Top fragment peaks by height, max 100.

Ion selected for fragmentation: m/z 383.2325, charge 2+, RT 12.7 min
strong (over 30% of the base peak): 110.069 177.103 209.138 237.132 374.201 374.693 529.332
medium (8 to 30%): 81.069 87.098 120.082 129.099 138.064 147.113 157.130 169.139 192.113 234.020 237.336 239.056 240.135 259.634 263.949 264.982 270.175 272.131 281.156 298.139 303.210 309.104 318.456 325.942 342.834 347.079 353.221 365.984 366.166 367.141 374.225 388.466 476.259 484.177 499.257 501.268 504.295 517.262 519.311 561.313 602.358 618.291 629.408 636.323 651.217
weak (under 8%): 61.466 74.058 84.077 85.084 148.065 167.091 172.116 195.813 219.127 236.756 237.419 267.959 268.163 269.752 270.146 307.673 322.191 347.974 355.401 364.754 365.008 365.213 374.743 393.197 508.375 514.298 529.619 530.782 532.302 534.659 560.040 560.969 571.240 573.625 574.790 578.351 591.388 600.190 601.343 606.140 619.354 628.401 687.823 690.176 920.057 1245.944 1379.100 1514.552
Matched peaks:
y1	147.113
y5	529.332
y6	628.401
b2	237.132
b6	619.354
b6-H2O	601.343
a2	209.138
prec-H2O 2+	374.225
internal VPA	268.163
internal PAT	270.146
Imm-H	110.069
Top hit: HVPATLK
Conf.: 0.70

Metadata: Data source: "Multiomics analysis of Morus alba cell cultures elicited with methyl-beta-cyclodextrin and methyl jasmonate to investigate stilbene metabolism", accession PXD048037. The material is from Morus alba. Conditions of this sample: material: suspension culture cells; extract: total protein, phenol extraction, tryptic digest. Proteolysis: trypsin. The instrument in this experiment was 6550 iFunnel Q-TOF LC/MS; ions were fragmented by CID.